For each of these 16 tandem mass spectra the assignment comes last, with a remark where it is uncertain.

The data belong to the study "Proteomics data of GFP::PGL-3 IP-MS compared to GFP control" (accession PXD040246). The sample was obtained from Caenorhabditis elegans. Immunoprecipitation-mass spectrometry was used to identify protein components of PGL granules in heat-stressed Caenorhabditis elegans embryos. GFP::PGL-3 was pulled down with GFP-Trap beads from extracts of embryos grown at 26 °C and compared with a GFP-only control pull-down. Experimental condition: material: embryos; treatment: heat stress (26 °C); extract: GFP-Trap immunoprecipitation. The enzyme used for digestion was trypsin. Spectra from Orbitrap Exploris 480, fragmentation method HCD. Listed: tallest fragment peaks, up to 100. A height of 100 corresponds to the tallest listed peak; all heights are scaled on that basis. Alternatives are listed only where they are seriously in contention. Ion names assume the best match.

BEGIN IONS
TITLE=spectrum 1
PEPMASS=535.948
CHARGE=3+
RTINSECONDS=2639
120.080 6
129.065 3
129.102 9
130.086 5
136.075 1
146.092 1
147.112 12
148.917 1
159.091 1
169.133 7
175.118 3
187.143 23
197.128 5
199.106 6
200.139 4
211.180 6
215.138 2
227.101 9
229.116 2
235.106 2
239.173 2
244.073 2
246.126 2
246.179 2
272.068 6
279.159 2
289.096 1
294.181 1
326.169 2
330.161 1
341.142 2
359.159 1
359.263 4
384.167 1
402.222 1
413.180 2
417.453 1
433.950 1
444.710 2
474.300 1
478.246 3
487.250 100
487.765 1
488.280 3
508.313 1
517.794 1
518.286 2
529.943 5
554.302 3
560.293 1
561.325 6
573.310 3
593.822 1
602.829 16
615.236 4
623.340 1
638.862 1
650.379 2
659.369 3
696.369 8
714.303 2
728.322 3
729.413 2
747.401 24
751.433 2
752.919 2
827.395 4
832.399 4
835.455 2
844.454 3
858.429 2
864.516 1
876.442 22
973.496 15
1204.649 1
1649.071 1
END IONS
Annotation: 147.112 is y1; 294.181 is y2; 508.313 is y4; 623.340 is y5; 751.433 is y6; 864.516 is y7; 554.302 is y9 2+; 1204.649 is y10; 602.829 is y10 2+; 402.222 is y10 3+; 659.369 is y11 2+; 289.096 is b2; 129.102 is y1-H2O; 130.086 is y1-NH3; 488.280 is y8-NH3 2+; 593.822 is y10-H2O 2+; 272.068 is b2-NH3; 384.167 is b3-H2O; 529.943 is precursor-H2O 3+; 120.080 is immonium F
Sequence: QC(+57.02)LPDQLKDLTFK
Assignment confidence: 0.99
Next best: -
Calculated mass: 1604.8232 Da
Organism: Caenorhabditis elegans
Observed mass: 1604.822 Da
Residues the ladder does not order: Q1-C2, D5-Q6, L10-T11

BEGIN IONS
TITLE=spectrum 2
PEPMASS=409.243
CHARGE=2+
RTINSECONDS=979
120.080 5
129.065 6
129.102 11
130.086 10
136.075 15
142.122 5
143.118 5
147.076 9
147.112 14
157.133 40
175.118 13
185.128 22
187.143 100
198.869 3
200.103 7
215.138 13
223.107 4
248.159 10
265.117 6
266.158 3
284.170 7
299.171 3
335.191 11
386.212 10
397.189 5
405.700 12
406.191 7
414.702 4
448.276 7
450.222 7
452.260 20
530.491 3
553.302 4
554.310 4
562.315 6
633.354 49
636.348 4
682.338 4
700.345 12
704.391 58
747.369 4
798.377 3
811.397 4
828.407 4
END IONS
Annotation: 147.112 is y1; 248.159 is y2; 335.191 is y3; 448.276 is y4; 562.315 is y5; 633.354 is y6; 704.391 is y7; 185.128 is b2; 129.102 is y1-H2O; 130.086 is y1-NH3; 157.133 is a2; 299.171 is internal ANL
Sequence: IAANLSTK
Assignment confidence: 0.99
Next best: -
Calculated mass: 816.4705 Da
Organism: Caenorhabditis elegans
Observed mass: 816.471 Da
Residues the ladder does not order: none

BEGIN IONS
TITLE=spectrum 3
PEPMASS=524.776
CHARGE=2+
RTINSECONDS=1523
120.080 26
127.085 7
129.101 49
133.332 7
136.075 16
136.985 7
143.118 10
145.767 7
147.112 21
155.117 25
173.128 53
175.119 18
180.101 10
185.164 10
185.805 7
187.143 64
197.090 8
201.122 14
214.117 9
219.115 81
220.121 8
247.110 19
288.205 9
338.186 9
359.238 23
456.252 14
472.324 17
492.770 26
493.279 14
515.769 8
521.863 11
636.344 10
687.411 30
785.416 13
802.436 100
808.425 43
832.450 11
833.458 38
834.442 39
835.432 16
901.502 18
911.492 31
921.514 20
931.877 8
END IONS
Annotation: 175.119 is y1; 288.205 is y2; 359.238 is y3; 472.324 is y4; 687.411 is y6; 802.436 is y7; 901.502 is y8; 247.110 is b2; 785.416 is y7-NH3; 219.115 is a2; 515.769 is precursor-H2O 2+
Sequence: M(+15.99)VDNTIALR
Assignment confidence: 0.99
Next best: -
Calculated mass: 1047.5383 Da
Organism: Caenorhabditis elegans
Observed mass: 1047.537 Da
Residues the ladder does not order: N4-T5

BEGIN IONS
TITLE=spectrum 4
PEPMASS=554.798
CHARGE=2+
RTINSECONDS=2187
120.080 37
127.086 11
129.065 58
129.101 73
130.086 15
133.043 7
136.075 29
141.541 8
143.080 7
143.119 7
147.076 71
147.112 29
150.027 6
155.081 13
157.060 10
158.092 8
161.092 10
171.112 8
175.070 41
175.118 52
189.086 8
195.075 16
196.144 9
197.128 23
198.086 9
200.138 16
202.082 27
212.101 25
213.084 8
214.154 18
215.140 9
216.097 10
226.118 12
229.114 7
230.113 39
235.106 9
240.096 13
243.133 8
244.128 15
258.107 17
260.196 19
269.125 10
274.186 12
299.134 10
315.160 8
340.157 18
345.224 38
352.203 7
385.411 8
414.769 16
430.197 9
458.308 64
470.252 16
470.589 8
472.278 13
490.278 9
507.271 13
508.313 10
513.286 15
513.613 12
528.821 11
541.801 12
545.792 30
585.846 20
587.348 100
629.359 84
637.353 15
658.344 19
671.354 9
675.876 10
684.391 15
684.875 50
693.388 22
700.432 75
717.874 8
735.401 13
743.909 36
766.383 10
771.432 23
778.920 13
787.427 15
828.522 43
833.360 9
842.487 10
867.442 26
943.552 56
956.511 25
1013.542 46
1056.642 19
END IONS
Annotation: 147.112 is y1; 260.196 is y2; 508.313 is y4; 637.353 is y5; 867.442 is y7; 129.101 is y1-H2O; 130.086 is y1-NH3; 214.154 is a2; 545.792 is precursor-H2O 2+; 120.080 is immonium F
Sequence: QLTEETFLK
Assignment confidence: 0.90
Next best: -
Calculated mass: 1107.5812 Da
Organism: Caenorhabditis elegans
Observed mass: 1107.581 Da
Residues the ladder does not order: Q1-L2, T3-E4, T6-F7

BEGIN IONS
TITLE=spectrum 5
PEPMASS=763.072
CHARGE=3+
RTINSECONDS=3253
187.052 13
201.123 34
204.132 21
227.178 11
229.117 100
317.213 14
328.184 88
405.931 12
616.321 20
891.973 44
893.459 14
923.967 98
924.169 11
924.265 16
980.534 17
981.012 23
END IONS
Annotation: 204.132 is y2; 317.213 is y3; 923.967 is y17 2+; 229.117 is b2; 328.184 is b3; 891.973 is y17-CH4SO 2+; 201.123 is a2
Sequence: DLVIPVTMRPEVDSM(+15.99)ASLLGK
Assignment confidence: 0.50
Next best: DLVIPVTM(+15.99)RPEVDSMASLLGK, probability 0.40
Organism: Caenorhabditis elegans
Observed mass: 2286.194 Da

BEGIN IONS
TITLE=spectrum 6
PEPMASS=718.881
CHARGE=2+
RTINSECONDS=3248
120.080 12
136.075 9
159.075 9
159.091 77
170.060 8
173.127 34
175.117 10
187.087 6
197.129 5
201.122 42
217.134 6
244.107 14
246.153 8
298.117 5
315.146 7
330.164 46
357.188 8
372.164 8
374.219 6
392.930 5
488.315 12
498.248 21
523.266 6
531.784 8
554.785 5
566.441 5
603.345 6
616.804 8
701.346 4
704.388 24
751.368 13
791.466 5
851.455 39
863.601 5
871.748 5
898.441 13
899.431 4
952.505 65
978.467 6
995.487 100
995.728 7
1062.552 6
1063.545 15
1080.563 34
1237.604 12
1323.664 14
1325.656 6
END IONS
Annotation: 175.117 is y1; 488.315 is y4; 603.345 is y5; 704.388 is y6; 851.455 is y7; 952.505 is y8; 1080.563 is y9; 1323.664 is y11; 357.188 is b3; 1062.552 is y9-H2O; 1063.545 is y9-NH3; 531.784 is y9-H2O 2+; 173.127 is internal TV-CO; 201.122 is internal TV; 244.107 is internal GW; 372.164 is internal GWQ; 120.080 is immonium F; 159.091 is immonium W
Sequence: IGWQTFTDTVIR
Assignment confidence: 0.99
Next best: -
Calculated mass: 1435.7460 Da
Organism: Caenorhabditis elegans
Observed mass: 1435.747 Da
Residues the ladder does not order: G2-W3, T9-I11

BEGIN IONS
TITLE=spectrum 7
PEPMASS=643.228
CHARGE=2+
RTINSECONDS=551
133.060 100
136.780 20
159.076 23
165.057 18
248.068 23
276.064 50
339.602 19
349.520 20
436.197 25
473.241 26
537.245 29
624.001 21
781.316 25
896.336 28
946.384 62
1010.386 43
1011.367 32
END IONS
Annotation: 436.197 is y3; 537.245 is y4; 781.316 is y6; 896.336 is y7; 1010.386 is y8; 276.064 is b2; 946.384 is y8-CH4SO; 248.068 is a2
Sequence: DC(+57.02)NDDETNM(+15.99)R
Assignment confidence: 0.99
Next best: -
Calculated mass: 1284.4347 Da
Organism: Caenorhabditis elegans
Observed mass: 1284.441 Da
Residues the ladder does not order: D1-C2, D5-E6, N8-R10

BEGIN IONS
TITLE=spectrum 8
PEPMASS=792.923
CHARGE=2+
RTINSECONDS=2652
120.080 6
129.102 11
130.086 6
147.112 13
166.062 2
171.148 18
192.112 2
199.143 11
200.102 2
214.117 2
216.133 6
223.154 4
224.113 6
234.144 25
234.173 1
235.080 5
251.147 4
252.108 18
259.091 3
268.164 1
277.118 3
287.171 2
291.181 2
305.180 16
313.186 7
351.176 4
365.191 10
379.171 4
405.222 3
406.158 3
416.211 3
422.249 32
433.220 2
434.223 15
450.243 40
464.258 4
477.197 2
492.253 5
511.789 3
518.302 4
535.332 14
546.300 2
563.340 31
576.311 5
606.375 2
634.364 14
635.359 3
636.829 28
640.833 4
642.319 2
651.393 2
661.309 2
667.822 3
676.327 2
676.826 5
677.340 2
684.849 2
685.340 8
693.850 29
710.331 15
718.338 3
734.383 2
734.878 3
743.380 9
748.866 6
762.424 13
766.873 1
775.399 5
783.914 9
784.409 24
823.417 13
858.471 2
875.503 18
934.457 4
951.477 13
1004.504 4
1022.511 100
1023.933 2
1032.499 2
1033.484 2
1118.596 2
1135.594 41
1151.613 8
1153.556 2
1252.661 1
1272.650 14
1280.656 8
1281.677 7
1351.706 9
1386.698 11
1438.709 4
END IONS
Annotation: 147.112 is y1; 234.144 is y2; 305.180 is y3; 434.223 is y4; 710.331 is y6; 823.417 is y7; 951.477 is y8; 1022.511 is y9; 1135.594 is y10; 1272.650 is y11; 636.829 is y11 2+; 1386.698 is y12; 693.850 is y12 2+; 743.380 is y13 2+; 199.143 is b2; 313.186 is b3; 450.243 is b4; 634.364 is b6; 762.424 is b7; 875.503 is b8; 511.789 is b9 2+; 1151.613 is b10; 576.311 is b10 2+; 1280.656 is b11; 640.833 is b11 2+; 129.102 is y1-H2O; 130.086 is y1-NH3; 216.133 is y2-H2O; 287.171 is y3-H2O; 416.211 is y4-H2O; 1004.504 is y9-H2O; 684.849 is y12-H2O 2+; 685.340 is y12-NH3 2+; 734.383 is y13-H2O 2+; 433.220 is b4-NH3; 546.300 is b5-NH3; 858.471 is b8-NH3; 171.148 is a2; 422.249 is a4; 1252.661 is a11; 783.914 is precursor-H2O 2+; 784.409 is precursor-NH3 2+; 200.102 is internal AQ; 214.117 is internal VN; 223.154 is internal HI-CO; 224.113 is internal NH-CO; 251.147 is internal HI; 252.108 is internal NH; 259.091 is internal EE; 277.118 is internal FE; 351.176 is internal VNH; 365.191 is internal NHI; 406.158 is internal FEE; 464.258 is internal VNHI; 477.197 is internal FEEA; 120.080 is immonium F; 734.878 is y13-H2O 2+ isotope
Sequence: VVNHIAQLFEEASK
Assignment confidence: 0.99
Next best: -
Calculated mass: 1583.8308 Da
Organism: Caenorhabditis elegans
Observed mass: 1583.831 Da
Residues the ladder does not order: none

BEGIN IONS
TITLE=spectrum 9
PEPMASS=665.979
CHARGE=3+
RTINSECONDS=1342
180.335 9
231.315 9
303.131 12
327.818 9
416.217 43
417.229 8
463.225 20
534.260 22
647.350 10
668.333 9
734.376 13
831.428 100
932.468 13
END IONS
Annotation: 463.225 is y4; 534.260 is y5; 647.350 is y6; 734.376 is y7; 831.428 is y8; 416.217 is y8 2+; 932.468 is y9; 303.131 is internal STN
Sequence: DSTNSVASSGASTPSIASNSR
Assignment confidence: 0.90
Next best: -
Calculated mass: 1994.9141 Da
Organism: Caenorhabditis elegans
Observed mass: 1994.915 Da
Residues the ladder does not order: D1-S12, S18-R21

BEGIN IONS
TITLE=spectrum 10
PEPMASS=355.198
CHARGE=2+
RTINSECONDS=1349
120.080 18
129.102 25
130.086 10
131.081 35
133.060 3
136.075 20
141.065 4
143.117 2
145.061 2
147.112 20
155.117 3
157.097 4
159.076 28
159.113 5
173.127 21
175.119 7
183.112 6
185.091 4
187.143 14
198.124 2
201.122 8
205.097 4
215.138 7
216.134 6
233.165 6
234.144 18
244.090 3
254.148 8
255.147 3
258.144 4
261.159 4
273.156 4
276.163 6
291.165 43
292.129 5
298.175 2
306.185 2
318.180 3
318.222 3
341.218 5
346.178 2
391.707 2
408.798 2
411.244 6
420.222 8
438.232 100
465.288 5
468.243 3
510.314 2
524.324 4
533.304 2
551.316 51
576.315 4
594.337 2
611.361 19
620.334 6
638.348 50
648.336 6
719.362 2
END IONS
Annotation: 147.112 is y1; 234.144 is y2; 291.165 is y3; 438.232 is y4; 551.316 is y5; 276.163 is y5 2+; 638.348 is y6; 159.076 is b2; 129.102 is y1-H2O; 130.086 is y1-NH3; 216.134 is y2-H2O; 273.156 is y3-H2O; 420.222 is y4-H2O; 533.304 is y5-H2O; 620.334 is y6-H2O; 141.065 is b2-H2O; 254.148 is b3-H2O; 131.081 is a2; 145.061 is internal GS; 173.127 is internal SI-CO; 183.112 is internal SI-H2O; 201.122 is internal SI; 205.097 is internal FG; 233.165 is internal IF-CO; 261.159 is internal IF; 292.129 is internal FGS; 318.180 is internal IFG; 120.080 is immonium F
Sequence: ASIFGSK
Assignment confidence: 0.99
Next best: -
Calculated mass: 708.3806 Da
Organism: Caenorhabditis elegans
Observed mass: 708.381 Da
Residues the ladder does not order: none

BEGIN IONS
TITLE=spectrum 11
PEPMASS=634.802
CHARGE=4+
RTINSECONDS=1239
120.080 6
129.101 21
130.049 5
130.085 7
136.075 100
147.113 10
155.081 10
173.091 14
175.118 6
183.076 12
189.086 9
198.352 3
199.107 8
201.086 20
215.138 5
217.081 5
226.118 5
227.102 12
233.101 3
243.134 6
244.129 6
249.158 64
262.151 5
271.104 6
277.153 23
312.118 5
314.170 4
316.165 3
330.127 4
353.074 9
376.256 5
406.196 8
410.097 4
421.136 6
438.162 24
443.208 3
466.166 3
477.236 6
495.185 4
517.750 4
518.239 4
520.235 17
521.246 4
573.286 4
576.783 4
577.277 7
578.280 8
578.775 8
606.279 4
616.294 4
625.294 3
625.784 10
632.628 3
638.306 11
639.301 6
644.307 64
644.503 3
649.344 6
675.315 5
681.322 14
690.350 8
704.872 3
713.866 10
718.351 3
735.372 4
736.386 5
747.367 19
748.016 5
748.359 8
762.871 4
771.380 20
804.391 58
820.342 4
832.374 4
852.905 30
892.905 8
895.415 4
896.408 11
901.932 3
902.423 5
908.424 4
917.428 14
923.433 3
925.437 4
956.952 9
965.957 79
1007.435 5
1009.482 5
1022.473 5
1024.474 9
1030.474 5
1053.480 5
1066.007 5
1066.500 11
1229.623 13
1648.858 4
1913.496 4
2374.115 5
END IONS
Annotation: 147.113 is y1; 376.256 is y3; 649.344 is y10 2+; 713.866 is y11 2+; 771.380 is y12 2+; 852.905 is y13 2+; 917.428 is y14 2+; 965.957 is y15 2+; 644.307 is y15 3+; 1030.474 is y16 2+; 1066.007 is y17 2+; 277.153 is b2; 406.196 is b3; 477.236 is b4; 606.279 is b5; 832.374 is b7; 129.101 is y1-H2O; 130.085 is y1-NH3; 704.872 is y11-H2O 2+; 762.871 is y12-NH3 2+; 908.424 is y14-H2O 2+; 956.952 is y15-H2O 2+; 249.158 is a2; 578.280 is a5; 173.091 is internal EA-CO; 183.076 is internal EA-H2O; 199.107 is internal EP-CO; 201.086 is internal EA; 215.138 is internal IT; 227.102 is internal EP; 243.134 is internal LE; 312.118 is internal EAE-H2O; 314.170 is internal LEA; 330.127 is internal EAE; 136.075 is immonium Y; 1066.500 is y17 2+ isotope
Sequence: YLEAEPEYDEEEHREQITKK
Assignment confidence: 0.99
Next best: -
Calculated mass: 2535.1765 Da
Organism: Caenorhabditis elegans
Observed mass: 2535.179 Da
Residues the ladder does not order: Y1-L2, E11-I17, T18-K19

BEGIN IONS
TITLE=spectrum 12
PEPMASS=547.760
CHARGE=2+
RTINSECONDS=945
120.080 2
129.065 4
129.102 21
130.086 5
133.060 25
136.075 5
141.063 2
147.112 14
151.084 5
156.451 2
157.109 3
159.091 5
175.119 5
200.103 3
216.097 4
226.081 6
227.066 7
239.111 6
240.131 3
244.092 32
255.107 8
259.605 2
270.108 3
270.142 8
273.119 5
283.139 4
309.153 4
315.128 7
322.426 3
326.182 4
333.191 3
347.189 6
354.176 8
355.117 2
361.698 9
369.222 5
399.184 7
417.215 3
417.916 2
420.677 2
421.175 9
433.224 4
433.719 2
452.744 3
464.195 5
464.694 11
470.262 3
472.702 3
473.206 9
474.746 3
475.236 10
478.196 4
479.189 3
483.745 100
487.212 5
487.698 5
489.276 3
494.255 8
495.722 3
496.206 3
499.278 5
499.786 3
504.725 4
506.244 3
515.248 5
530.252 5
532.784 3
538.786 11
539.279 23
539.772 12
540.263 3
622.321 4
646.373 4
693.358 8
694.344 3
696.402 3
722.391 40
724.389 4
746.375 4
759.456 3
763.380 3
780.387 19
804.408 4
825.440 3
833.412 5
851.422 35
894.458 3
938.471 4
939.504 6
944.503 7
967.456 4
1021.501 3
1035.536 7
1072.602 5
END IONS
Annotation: 147.112 is y1; 347.189 is y3; 494.255 is y4; 622.321 is y5; 693.358 is y6; 780.387 is y7; 851.422 is y8; 244.092 is b2; 315.128 is b3; 473.206 is b5; 129.102 is y1-H2O; 130.086 is y1-NH3; 833.412 is y8-H2O; 417.215 is y8-H2O 2+; 226.081 is b2-H2O; 227.066 is b2-NH3; 216.097 is a2; 120.080 is immonium F
Sequence: DQASAQFAEK
Assignment confidence: 0.99
Next best: -
Calculated mass: 1093.5040 Da
Organism: Caenorhabditis elegans
Observed mass: 1093.505 Da
Residues the ladder does not order: D1-Q2, A8-E9

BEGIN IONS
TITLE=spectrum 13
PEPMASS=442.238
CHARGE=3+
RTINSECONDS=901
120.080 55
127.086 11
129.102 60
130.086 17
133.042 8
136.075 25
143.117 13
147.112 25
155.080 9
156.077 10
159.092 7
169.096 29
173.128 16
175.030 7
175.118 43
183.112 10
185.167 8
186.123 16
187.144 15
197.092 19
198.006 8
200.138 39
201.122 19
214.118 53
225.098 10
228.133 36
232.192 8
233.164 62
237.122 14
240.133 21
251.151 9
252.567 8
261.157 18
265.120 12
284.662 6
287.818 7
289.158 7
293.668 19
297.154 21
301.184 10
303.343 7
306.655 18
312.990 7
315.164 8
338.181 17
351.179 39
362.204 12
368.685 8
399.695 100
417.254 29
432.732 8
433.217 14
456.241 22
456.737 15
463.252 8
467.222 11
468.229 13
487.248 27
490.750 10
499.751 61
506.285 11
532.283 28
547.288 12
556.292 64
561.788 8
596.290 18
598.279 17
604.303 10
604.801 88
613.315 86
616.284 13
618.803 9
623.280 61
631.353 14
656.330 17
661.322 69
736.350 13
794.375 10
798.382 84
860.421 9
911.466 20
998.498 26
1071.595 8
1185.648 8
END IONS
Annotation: 175.118 is y1; 289.158 is y2; 417.254 is y3; 532.283 is y4; 661.322 is y5; 798.382 is y6; 399.695 is y6 2+; 911.466 is y7; 456.241 is y7 2+; 998.498 is y8; 499.751 is y8 2+; 556.292 is y9 2+; 613.315 is y10 2+; 214.118 is b2; 490.750 is y8-H2O 2+; 547.288 is y9-H2O 2+; 604.303 is y10-H2O 2+; 604.801 is y10-NH3 2+; 197.092 is b2-NH3; 186.123 is a2; 173.128 is internal LS-CO; 183.112 is internal LS-H2O; 200.138 is internal NL-CO; 201.122 is internal LS; 228.133 is internal NL; 251.151 is internal IH; 297.154 is internal NLS-H2O; 315.164 is internal NLS; 338.181 is internal SIH; 467.222 is internal SIHE
Sequence: VNLSIHEDKNR
Assignment confidence: 0.99
Next best: -
Calculated mass: 1323.6895 Da
Organism: Caenorhabditis elegans
Observed mass: 1323.692 Da
Residues the ladder does not order: none

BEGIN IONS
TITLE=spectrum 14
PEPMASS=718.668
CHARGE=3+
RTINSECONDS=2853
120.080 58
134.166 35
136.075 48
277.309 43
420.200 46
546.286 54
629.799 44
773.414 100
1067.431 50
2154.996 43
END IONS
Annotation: 546.286 is y4; 773.414 is y6; 1067.431 is b9; 120.080 is immonium F; 136.075 is immonium Y
Sequence: AGFDHDFYNNSINIEELR
Assignment confidence: 0.60
Next best: -
Observed mass: 2152.982 Da

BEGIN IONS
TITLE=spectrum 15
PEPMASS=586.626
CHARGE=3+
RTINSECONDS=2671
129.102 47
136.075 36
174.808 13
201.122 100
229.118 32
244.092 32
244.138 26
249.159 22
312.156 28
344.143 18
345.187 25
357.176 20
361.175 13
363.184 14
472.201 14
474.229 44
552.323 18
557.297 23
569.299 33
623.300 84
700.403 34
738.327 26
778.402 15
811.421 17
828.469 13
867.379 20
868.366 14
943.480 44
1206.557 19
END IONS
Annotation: 363.184 is y3; 623.300 is y5; 312.156 is y5 2+; 738.327 is y6; 867.379 is y7; 1206.557 is y10; 552.323 is b4; 778.402 is b6; 129.102 is y1-H2O; 249.159 is a2; 136.075 is immonium Y
Sequence: LYKFPELEDPYTDK
Assignment confidence: 0.90
Next best: -
Calculated mass: 1756.8560 Da
Organism: Caenorhabditis elegans
Observed mass: 1756.856 Da
Residues the ladder does not order: L1-F4, P5-E6, P10-Y11, T12-K14

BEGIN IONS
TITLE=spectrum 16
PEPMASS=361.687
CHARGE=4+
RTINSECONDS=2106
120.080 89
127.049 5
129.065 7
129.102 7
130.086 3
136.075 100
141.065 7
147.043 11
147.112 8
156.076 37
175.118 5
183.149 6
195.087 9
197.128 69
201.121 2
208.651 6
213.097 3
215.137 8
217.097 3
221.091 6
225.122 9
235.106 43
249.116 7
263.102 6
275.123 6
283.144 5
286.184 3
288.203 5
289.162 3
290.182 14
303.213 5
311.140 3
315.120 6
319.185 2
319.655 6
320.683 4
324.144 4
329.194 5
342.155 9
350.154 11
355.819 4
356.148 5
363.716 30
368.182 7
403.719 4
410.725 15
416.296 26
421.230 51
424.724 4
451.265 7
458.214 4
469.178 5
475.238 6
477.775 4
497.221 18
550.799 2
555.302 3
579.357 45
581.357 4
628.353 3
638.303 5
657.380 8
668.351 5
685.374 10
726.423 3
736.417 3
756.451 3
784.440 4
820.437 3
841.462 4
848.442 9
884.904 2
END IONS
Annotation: 156.076 is y1; 350.154 is y3; 497.221 is y4; 249.116 is y4 2+; 403.719 is y7 2+; 555.302 is y9 2+; 221.091 is b2; 638.303 is b5; 319.655 is b5 2+; 368.182 is b6 2+; 848.442 is b7; 424.724 is b7 2+; 275.123 is y2-H2O; 311.140 is b5-NH3 2+; 342.155 is internal FGH; 475.238 is internal GNFR; 120.080 is immonium F; 136.075 is immonium Y
Sequence: YGNFRPLVFGHH
Assignment confidence: 0.99
Next best: -
Calculated mass: 1442.7208 Da
Organism: Caenorhabditis elegans
Observed mass: 1442.719 Da
Residues the ladder does not order: Y1-G2, F4-R5, G10-H11